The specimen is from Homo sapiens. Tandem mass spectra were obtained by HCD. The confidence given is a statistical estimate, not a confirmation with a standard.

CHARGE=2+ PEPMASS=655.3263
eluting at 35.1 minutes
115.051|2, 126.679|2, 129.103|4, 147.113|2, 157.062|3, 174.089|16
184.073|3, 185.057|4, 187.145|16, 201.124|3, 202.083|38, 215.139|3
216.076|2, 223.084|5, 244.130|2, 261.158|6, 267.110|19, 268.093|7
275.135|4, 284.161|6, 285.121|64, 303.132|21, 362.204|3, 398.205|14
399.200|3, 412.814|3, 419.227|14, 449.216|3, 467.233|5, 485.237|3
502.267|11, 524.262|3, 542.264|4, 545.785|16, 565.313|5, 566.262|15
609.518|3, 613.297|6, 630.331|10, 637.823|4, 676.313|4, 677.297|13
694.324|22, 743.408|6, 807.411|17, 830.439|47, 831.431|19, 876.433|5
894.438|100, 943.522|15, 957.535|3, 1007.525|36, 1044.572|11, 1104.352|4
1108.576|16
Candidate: NSTISLQM(+15.99)GTNK (almost certain)
Elemental formula: C52H92N16O21S; Monoisotopic mass: 1308.6344 Da; Error: +2.8 ppm; Protein: Calponin-3 (CNN3, Q15417); Organism: Homo sapiens; Measured neutral mass: 1308.638 Da; Stretches of unproven order: N1-S2
Interpreted peaks:
115.051|2 = ?, 126.679|2 = ?, 129.103|4 = y1-H2O+, 147.113|2 = y1+, 157.062|3 = ?, 174.089|16 = a2+
184.073|3 = b2-H2O+, 185.057|4 = b2-NH3+, 187.145|16 = internal-TI-CO, 201.124|3 = internal-IS, 202.083|38 = b2+, 215.139|3 = internal-TI
216.076|2 = ?, 223.084|5 = ?, 244.130|2 = y2-NH3+, 261.158|6 = y2+, 267.110|19 = ?, 268.093|7 = ?
275.135|4 = a3+, 284.161|6 = ?, 285.121|64 = b3-H2O+, 303.132|21 = b3+, 362.204|3 = y3+, 398.205|14 = b4-H2O+
399.200|3 = ?, 412.814|3 = ?, 419.227|14 = y4+, 449.216|3 = ?, 467.233|5 = ?, 485.237|3 = b5-H2O+
502.267|11 = y5-CH4SO+, 524.262|3 = ?, 542.264|4 = ?, 545.785|16 = y10-H2O++, 565.313|5 = ?, 566.262|15 = y5+
609.518|3 = ?, 613.297|6 = ?, 630.331|10 = ?, 637.823|4 = ?, 676.313|4 = y6-H2O+, 677.297|13 = y6-NH3+
694.324|22 = y6+, 743.408|6 = y7-CH4SO+, 807.411|17 = y7+, 830.439|47 = y8-CH4SO+, 831.431|19 = ?, 876.433|5 = y8-H2O+
894.438|100 = y8+, 943.522|15 = y9-CH4SO+, 957.535|3 = ?, 1007.525|36 = y9+, 1044.572|11 = y10-CH4SO+, 1104.352|4 = ?
1108.576|16 = y10+